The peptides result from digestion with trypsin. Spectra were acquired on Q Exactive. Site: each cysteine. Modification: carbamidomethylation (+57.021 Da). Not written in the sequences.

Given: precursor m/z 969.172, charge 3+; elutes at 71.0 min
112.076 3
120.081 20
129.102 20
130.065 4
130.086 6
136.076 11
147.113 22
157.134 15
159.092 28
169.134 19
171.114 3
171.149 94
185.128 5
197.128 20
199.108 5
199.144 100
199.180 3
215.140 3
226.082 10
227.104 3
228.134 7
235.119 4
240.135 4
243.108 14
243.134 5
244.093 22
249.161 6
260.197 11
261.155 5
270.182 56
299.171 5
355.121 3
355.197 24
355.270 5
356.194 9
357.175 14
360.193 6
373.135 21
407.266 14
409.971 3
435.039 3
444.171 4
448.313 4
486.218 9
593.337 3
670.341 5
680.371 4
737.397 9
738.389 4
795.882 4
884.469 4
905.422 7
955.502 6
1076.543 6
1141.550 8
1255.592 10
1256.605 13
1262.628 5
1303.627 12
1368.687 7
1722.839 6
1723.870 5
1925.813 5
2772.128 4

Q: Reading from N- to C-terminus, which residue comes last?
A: K, that is, lysine.

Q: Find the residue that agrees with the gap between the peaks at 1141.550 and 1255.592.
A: Gap 114.042: asparagine (N), residue mass 114.043.

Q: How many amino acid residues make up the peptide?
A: Number of residues: 26.

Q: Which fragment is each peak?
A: 147.113 y1, 260.197 y2, 407.266 y3, 593.337 y4, 680.371 y5, 737.397 y6, 884.469 y7, 955.502 y8, 1141.550 y10, 1255.592 y11, 1368.687 y12, 199.144 b2, 270.182 b3, 129.102 y1-H2O, 130.086 y1-NH3, 360.193 y6-H2O^2, 1076.543 b20-NH3^2, 171.149 a2, 157.134 int. AI-CO, 171.114 int. VA, 185.128 int. AI, 199.108 int. PE-CO, 215.140 int. EL-CO, 226.082 int. NE-H2O, 227.104 int. PE, 228.134 int. IN, 243.134 int. EL, 244.093 int. NE, 299.171 int. AIN, 355.197 int. PEK, 357.175 int. INE, 373.135 int. NEE, 486.218 int. INEE, 120.081 immonium F, 159.092 immonium W, 1256.605 y11 iso1

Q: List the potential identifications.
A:
1. VVAINEELLDSPEKINADAFGSWFIK - almost certain, 99%

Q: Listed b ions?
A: b2 and b3.

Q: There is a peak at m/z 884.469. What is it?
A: m/z 884.469: y7, the last 7 residues (FGSWFIK), charge 1+.

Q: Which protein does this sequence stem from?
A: Glycine cleavage system H protein (gcvH, S6A8S1, Treponema pedis), residues 76 to 101.

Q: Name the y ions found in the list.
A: y1, y2, y3, y4, y5, y6, y7, y8, y10, y11 and y12.